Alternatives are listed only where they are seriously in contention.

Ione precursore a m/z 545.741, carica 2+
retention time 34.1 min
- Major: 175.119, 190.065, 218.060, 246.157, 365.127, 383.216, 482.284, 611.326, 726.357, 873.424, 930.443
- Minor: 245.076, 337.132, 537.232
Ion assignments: y1 = 175.12, y2 = 246.16, y3 = 383.22, y4 = 482.28, y5 = 611.33, y6 = 726.36, y7 = 873.42, y8 = 930.44, b2 = 218.06, b3 = 365.13, a2 = 190.07, a3 = 337.13, precursor-NH3(2+) = 537.23, internal DE = 245.08
Candidates:
1. C[Carbamidomethyl]GFDEVHAR, 0.99
Modifications: carbamidomethylation on C1
Calculated mass: 1089.4662 Da
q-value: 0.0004
Source protein: Chitin-binding type-1 domain-containing protein (THAPS_12594, B5YLV4)
Location: 799-807

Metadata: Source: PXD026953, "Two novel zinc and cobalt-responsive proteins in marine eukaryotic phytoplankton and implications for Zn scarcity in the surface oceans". Conditions of this sample: organism: Thalassiosira pseudonana; strain: CCMP1335; material: whole cells; treatment: cobalt added (no zinc); time: log phase; medium: EDTA-buffered trace metal seawater medium. Digestion protease: trypsin. Which instrument? Q Exactive.